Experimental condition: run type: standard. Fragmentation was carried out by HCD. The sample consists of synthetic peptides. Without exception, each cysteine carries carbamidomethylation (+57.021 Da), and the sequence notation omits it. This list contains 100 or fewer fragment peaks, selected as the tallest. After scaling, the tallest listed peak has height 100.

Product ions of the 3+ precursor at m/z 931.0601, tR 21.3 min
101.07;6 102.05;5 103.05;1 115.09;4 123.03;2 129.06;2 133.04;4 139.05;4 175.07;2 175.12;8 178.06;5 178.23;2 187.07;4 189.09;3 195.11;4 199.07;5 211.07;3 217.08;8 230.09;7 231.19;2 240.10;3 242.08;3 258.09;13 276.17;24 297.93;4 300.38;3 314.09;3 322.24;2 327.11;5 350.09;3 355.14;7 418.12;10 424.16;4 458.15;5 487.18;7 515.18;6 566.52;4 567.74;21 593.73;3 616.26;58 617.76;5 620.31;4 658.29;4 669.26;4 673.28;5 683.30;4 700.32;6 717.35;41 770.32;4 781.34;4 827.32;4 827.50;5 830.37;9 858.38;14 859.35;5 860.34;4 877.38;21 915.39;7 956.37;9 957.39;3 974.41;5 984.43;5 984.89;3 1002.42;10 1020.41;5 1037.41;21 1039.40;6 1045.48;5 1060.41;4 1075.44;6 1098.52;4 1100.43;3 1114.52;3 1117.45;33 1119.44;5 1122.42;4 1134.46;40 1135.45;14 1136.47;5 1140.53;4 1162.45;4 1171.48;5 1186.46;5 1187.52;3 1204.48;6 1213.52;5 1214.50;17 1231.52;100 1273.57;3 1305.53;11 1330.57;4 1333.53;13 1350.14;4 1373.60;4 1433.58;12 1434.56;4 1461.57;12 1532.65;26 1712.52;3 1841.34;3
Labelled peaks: y10 (1231.52), b6 (616.26), y6 (717.35), y9 (1134.46), b12 (1117.45), y2 (276.17), y9²⁺ (567.74), y7 (877.38), y8 (1037.41), y10-NH3 (1214.50), b9 (858.38), PC internal (258.09), b14 (1333.53), b15 (1461.57), a15 (1433.58), a14 (1305.53), PCC internal (418.12), b11 (1002.42), a9 (830.37), SE internal (217.08), y1 (175.12), PPC internal (355.14), PC-CO internal (230.09), b10 (915.39), PPCC internal (515.18), b13 (1204.48), y6-NH3 (700.32), imm. Q (101.07), y10-H2O (1213.52), SE-H2O internal (199.07), b7 (673.28), imm. E (102.05), b13-H2O (1186.46), GE internal (187.07), y5 (620.31), imm. C(cam) (133.04), y11 (1330.57), PP internal (195.11), SE-CO internal (189.09), b12-NH3 (1100.43), b13-H2O²⁺ (593.73)
Peptide call: GSGEERGGQGSDSEQVPPCCPSQETR
Estimated confidence: almost certain
Not ruled out: none in contention
Formula: C107H171N37O47S2; Mass error: +0.5 ppm; Explained intensity: 69%; Neutral mass: 2790.158 Da; Residues whose order the peaks leave open: G1-R6, G8-Q9, S22-E24